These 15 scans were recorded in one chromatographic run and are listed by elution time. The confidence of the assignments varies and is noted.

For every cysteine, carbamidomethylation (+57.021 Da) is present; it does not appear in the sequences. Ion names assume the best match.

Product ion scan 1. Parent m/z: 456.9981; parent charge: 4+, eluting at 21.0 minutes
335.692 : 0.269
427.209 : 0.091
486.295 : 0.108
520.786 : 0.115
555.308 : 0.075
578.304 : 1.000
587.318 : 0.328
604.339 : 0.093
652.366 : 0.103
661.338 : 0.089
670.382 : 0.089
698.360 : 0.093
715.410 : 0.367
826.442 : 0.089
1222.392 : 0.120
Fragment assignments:
- 486.30: y4
- 670.38: y6 +PS
- 335.69: y6²⁺
- 587.32: b5
- 715.41: b6 +K
- 520.79: b9²⁺ +PVE
- 578.30: b10²⁺ +D
- 555.31: y5-H2O
- 652.37: y6-H2O
- 661.34: b12-H2O²⁺
Match: SRTIEKPVEDPSELPK
Conf.: 90%
Mods: none; Molecular formula: C79H133N21O28; Calculated monoisotopic mass: 1823.9629 Da; Backbone bonds with an ion: 5 of 15

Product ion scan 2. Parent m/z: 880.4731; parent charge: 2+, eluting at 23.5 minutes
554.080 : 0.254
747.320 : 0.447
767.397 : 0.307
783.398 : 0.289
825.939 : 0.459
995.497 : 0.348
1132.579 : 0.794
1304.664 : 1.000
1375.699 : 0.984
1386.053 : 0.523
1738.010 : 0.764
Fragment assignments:
- 767.40: y6
- 1132.58: y9 +HVE
- 1304.66: y11 +TA
- 1375.70: y12 +A
Match: GITIATAHVEYETAKR
Conf.: 90%
Mods: none; Molecular formula: C77H126N22O25; Calculated monoisotopic mass: 1758.9264 Da; Backbone bonds with an ion: 4 of 15

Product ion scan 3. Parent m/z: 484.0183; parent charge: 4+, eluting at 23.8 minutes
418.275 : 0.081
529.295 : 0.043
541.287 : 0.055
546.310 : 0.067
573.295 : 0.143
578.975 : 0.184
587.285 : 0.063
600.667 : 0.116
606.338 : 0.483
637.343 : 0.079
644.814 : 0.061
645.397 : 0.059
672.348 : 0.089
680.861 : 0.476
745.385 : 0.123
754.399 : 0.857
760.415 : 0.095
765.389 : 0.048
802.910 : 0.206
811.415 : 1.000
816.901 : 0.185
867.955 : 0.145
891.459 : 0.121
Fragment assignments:
- 645.40: y6
- 760.42: y7 +D
- 637.34: y12²⁺
- 680.86: y13²⁺ +S
- 754.40: y14²⁺ +F
- 811.42: y15²⁺ +N
- 541.29: y15³⁺
- 867.96: y16²⁺ +L
- 578.98: y16³⁺
- 529.30: y5-NH3
- 672.35: y13-NH3²⁺
- 745.39: y14-H2O²⁺
- 802.91: y15-NH3²⁺
Match: VVLNFSGRGDKDVQTVAK
Conf.: 90%
Mods: none; Molecular formula: C84H141N25O27; Calculated monoisotopic mass: 1932.0429 Da; Backbone bonds with an ion: 7 of 17

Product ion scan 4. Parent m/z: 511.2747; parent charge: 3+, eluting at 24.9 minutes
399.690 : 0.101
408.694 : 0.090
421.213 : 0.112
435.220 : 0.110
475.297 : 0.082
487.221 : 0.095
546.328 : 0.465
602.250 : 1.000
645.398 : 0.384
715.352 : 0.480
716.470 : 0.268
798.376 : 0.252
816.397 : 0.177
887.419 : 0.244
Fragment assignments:
- 546.33: y5
- 645.40: y6 +V
- 487.22: b4
- 602.25: b5 +D
- 816.40: b7 +LT
- 408.69: b7²⁺
- 887.42: b8 +A
- 798.38: b7-H2O
- 399.69: b7-H2O²⁺
Match: NRTDDLTAVAQISK
Conf.: 90%
Mods: none; Molecular formula: C63H110N20O24; Calculated monoisotopic mass: 1530.8002 Da; Backbone bonds with an ion: 5 of 13

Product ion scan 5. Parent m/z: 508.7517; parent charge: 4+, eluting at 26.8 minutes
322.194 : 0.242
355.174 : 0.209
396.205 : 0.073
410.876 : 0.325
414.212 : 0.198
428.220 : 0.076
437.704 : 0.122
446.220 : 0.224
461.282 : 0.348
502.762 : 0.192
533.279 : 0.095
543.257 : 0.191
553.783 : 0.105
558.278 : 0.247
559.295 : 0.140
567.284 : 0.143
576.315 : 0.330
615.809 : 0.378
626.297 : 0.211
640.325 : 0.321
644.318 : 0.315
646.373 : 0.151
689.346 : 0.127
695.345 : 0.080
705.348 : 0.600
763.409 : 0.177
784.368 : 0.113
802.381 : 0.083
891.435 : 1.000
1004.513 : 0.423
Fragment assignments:
- 461.28: y4
- 576.32: y5 +D
- 705.35: y6 +E
- 891.44: y7 +W
- 446.22: y7²⁺
- 1004.51: y8 +I
- 502.76: y8²⁺
- 567.28: y9²⁺ +E
- 615.81: y10²⁺ +P
- 410.88: y10³⁺
- 644.32: y11²⁺ +G
- 414.21: b3 +IHY
- 543.26: b4 +E
- 802.38: b7 +TTG
- 437.70: y7-NH3²⁺
- 558.28: y9-H2O²⁺
- 396.21: b3-H2O
- 626.30: b5-H2O
- 784.37: b7-H2O
Match: IHYETTGPEIWEDTRGK
Conf.: 99%
Mods: none; Molecular formula: C90H134N24O30; Calculated monoisotopic mass: 2030.9698 Da; Backbone bonds with an ion: 10 of 16; From protein: Cysteine synthase, chloroplastic/chromoplastic (OASB, P47999); Protein's organism: Arabidopsis thaliana

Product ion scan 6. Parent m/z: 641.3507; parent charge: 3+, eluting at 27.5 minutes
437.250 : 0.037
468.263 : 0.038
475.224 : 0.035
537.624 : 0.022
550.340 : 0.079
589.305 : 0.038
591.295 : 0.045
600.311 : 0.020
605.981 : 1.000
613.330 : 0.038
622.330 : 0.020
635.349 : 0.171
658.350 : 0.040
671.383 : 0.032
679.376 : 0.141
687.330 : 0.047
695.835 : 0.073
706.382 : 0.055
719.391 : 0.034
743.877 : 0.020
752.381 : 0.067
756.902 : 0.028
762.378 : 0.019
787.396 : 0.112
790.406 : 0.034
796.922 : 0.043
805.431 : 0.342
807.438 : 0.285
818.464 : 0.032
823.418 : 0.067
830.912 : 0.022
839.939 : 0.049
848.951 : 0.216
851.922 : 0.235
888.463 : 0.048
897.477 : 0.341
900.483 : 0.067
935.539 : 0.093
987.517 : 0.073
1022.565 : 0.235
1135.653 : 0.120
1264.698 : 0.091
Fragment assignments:
- 437.25: y3 +YVR
- 550.34: y4 +L
- 679.38: y5 +E
- 807.44: y6 +Q
- 935.54: y7 +K
- 468.26: y7²⁺
- 1022.57: y8 +S
- 1135.65: y9 +L
- 1264.70: y10 +E
- 706.38: y11²⁺ +F
- 756.90: y12²⁺ +T
- 805.43: y13²⁺ +P
- 848.95: y14²⁺ +S
- 897.48: y15²⁺ +P
- 658.35: b6
- 787.40: b7 +E
- 900.48: b8 +L
- 987.52: b9 +S
- 622.33: b11²⁺ +KQ
- 790.41: y6-NH3
- 796.92: y13-NH3²⁺
- 839.94: y14-H2O²⁺
- 888.46: y15-H2O²⁺
- 613.33: b11-H2O²⁺
- 635.35: prec-H2O³⁺
Match: KPSPTFELSKQELYVR
Conf.: 99%
Mods: none; Molecular formula: C88H140N22O26; Calculated monoisotopic mass: 1921.0309 Da; Backbone bonds with an ion: 13 of 15; From protein: NAD(P)H-quinone oxidoreductase subunit H, chloroplastic (ndhH, P56753); Protein's organism: Arabidopsis thaliana

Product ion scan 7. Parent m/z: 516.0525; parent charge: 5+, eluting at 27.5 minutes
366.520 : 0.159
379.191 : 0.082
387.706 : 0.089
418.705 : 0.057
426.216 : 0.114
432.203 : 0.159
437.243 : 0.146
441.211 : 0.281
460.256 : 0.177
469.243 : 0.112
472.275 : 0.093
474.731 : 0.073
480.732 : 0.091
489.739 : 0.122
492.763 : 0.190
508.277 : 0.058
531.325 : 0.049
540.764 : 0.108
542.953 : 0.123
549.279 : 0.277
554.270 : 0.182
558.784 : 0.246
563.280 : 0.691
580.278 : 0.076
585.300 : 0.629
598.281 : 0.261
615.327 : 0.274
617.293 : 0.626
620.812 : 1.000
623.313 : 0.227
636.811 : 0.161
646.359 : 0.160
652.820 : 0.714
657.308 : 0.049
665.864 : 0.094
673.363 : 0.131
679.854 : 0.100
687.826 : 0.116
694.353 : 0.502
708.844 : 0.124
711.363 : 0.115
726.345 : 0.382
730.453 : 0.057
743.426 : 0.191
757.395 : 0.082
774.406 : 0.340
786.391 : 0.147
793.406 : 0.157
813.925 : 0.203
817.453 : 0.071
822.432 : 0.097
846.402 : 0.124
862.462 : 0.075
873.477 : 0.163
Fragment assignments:
- 617.29: y9²⁺
- 652.82: y10²⁺ +A
- 726.35: y11²⁺ +F
- 441.21: b8²⁺
- 489.74: b9²⁺ +P
- 563.28: b10²⁺ +F
- 636.81: b11²⁺ +F
- 580.28: y8-NH3²⁺
- 620.81: y10-CH4SO²⁺
- 432.20: b8-H2O²⁺
- 480.73: b9-H2O²⁺
- 554.27: b10-H2O²⁺
Match: KEEGGRHSPFFAGYRPQFYM(+15.99)R
Conf.: 90%
Mods: oxidation on M20; Molecular formula: C117H166N34O31S; Calculated monoisotopic mass: 2575.2179 Da; Backbone bonds with an ion: 5 of 20

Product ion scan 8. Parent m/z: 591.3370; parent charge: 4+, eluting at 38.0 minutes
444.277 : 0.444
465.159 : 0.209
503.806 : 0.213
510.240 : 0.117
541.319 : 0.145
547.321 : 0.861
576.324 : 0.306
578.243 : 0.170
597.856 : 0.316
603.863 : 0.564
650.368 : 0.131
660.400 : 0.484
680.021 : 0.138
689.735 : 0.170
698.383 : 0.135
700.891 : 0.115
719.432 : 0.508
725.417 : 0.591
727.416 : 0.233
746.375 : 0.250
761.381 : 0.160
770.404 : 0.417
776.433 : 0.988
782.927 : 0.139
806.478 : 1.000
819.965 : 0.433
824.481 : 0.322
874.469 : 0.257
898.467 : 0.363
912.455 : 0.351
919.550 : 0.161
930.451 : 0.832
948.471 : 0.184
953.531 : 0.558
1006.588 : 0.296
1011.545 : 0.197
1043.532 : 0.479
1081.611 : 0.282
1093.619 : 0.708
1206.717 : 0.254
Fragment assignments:
- 444.28: y4
- 719.43: y6 +FK
- 806.48: y7 +S
- 919.55: y8 +I
- 1006.59: y9 +S
- 503.81: y9²⁺
- 1093.62: y10 +S
- 547.32: y10²⁺
- 1206.72: y11 +L
- 603.86: y11²⁺
- 660.40: y12²⁺ +L
- 930.45: b9
- 1043.53: b10 +L
- 912.46: b9-H2O
- 770.40: b15-NH3²⁺
Match: IGNKLSDDSLLLSSISFKPSLK
Conf.: 90%
Mods: none; Molecular formula: C106H180N26O34; Calculated monoisotopic mass: 2361.3155 Da; Backbone bonds with an ion: 9 of 21; From protein: Ubiquitin-like domain-containing CTD phosphatase (At4g06599, Q8W3M6); Protein's organism: Arabidopsis thaliana

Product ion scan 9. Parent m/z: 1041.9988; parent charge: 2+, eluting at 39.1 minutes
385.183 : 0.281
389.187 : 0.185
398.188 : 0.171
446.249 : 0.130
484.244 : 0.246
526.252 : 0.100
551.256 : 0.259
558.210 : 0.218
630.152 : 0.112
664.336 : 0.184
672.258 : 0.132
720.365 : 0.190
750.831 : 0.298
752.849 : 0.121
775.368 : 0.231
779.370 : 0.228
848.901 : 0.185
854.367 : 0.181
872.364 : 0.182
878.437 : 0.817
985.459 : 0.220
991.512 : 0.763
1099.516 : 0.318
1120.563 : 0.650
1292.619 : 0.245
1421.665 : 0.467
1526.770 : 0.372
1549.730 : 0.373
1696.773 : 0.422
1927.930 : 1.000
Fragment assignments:
- 779.37: y7
- 878.44: y8 +V
- 991.51: y9 +I
- 1292.62: y11 +DW
- 1421.67: y12 +E
- 1549.73: y13 +Q
- 775.37: y13²⁺
Match: YAIEGQEDWIVELDSSTK
Conf.: 90%
Mods: none; Molecular formula: C92H139N21O34; Calculated monoisotopic mass: 2081.9793 Da; Backbone bonds with an ion: 6 of 17

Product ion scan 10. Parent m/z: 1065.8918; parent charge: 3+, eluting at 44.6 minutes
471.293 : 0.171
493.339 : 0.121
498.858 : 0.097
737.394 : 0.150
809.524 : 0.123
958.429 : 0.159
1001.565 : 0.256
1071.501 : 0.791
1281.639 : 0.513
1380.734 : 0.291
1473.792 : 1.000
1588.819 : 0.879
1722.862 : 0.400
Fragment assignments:
- 1001.57: y11
- 1473.79: y15
- 737.39: y15²⁺
- 1588.82: y16 +D
- 958.43: b9
- 1071.50: b10 +I
- 1281.64: b12 +PI
- 1722.86: b16
Match: DQSPGTRSEIPIVQVDPVFEGLDGGVGSLVK
Conf.: 60%
Competing matches: another sequence or form (prob. 40%)

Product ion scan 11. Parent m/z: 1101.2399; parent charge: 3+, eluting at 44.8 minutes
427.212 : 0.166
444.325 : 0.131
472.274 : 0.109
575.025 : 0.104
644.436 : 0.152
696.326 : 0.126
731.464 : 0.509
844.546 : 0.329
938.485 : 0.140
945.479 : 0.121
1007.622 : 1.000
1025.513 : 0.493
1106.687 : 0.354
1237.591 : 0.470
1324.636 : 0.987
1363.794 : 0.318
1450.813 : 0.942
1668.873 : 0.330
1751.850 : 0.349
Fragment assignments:
- 444.33: y4
- 644.44: y6 +SL
- 731.46: y7 +S
- 844.55: y8 +I
- 1007.62: y9 +Y
- 1106.69: y10 +V
- 1363.79: y12 +EQ
- 1450.81: y13 +S
- 938.49: b11
- 1025.51: b12 +S
- 1237.59: b14 +PD
- 1324.64: b15 +S
Match: IFGAGGGLGHASPDSPTLDTSEQVYISSLALLK
Conf.: 90%
Mods: none; Molecular formula: C147H233N37O49; Calculated monoisotopic mass: 3300.6878 Da; Backbone bonds with an ion: 12 of 32; From protein: 26S proteasome non-ATPase regulatory subunit 14 homolog (RPN11, Q9LT08); Protein's organism: Arabidopsis thaliana

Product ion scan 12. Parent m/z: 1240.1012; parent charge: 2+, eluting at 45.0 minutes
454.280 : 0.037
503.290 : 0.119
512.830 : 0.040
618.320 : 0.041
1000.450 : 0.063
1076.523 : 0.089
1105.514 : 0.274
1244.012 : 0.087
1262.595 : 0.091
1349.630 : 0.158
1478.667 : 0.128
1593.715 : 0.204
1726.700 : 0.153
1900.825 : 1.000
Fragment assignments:
- 503.29: y5
- 618.32: y6 +D
- 1076.52: y10
- 1262.60: y11 +W
- 1349.63: y12 +S
- 1478.67: y13 +E
- 1593.72: y14 +D
- 1900.83: y17 +GSY
- 1000.45: y18²⁺ +V
- 1105.51: y20²⁺ +PL
Match: GLVPLVGSYDESWCQGLDGLASR
Conf.: 90%
Mods: only the fixed ones; Molecular formula: C108H167N29O36S; Calculated monoisotopic mass: 2478.1849 Da; Backbone bonds with an ion: 10 of 22

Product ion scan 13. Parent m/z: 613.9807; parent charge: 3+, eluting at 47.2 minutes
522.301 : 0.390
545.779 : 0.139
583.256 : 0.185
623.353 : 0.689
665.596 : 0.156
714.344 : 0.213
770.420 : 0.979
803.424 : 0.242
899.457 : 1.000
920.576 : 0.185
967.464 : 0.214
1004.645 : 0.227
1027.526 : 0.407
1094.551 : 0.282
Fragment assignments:
- 522.30: y4
- 623.35: y5 +T
- 770.42: y6 +F
- 899.46: y7 +E
- 1027.53: y8 +Q
- 714.34: b7
Match: AQNALSEVQEFTSFLR
Conf.: 90%
Mods: none; Molecular formula: C81H126N22O27; Calculated monoisotopic mass: 1838.9163 Da; Backbone bonds with an ion: 6 of 15

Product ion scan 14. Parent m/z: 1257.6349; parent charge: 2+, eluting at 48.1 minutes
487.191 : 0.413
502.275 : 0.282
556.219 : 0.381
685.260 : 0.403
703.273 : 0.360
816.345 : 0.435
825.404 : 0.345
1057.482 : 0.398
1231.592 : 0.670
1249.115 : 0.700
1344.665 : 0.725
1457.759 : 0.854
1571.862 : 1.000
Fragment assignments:
- 825.40: y8
- 1231.59: y11 +DKY
- 1344.67: y12 +L
- 1457.76: y13 +I
- 487.19: b5
- 703.27: b7 +SE
- 816.35: b8 +L
- 1057.48: b10 +QL
- 556.22: b6-H2O
- 685.26: b7-H2O
- 1249.12: prec-NH3²⁺
Match: (-17.03)-QFNGGSELQLILDKYTGTGFQSK
Conf.: 90%
Mods: cyclisation to pyroglutamate on the N-terminus; Molecular formula: C113H172N28O37; Calculated monoisotopic mass: 2513.2438 Da; Backbone bonds with an ion: 7 of 22; From protein: Xyloglucan endotransglucosylase/hydrolase protein 4 (XTH4, Q39099); Protein's organism: Arabidopsis thaliana

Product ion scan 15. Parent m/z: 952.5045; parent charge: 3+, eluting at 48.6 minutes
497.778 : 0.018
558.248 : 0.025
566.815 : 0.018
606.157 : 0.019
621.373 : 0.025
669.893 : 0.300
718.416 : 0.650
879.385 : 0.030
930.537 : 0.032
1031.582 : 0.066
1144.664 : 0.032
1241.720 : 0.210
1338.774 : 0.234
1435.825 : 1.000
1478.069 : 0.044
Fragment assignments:
- 930.54: y8
- 1031.58: y9 +T
- 1144.66: y10 +I
- 1241.72: y11 +P
- 1338.77: y12 +P
- 669.89: y12²⁺
- 1435.83: y13 +P
- 718.42: y13²⁺
- 879.39: b9
Match: DSTTANFAAANSGVIPPPITTLSNLINR
Conf.: 90%
Mods: none; Molecular formula: C124H203N35O42; Calculated monoisotopic mass: 2854.4825 Da; Backbone bonds with an ion: 7 of 27

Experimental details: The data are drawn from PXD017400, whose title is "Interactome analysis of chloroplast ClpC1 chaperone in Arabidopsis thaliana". Source organism: Arabidopsis thaliana. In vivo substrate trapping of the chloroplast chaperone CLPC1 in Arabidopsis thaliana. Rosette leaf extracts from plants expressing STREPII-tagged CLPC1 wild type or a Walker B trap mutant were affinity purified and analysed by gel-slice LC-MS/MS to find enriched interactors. The sample: material: rosette leaf, StrepTactin affinity eluate. The proteins underwent trypsin digestion. Analysis was carried out on Q Exactive.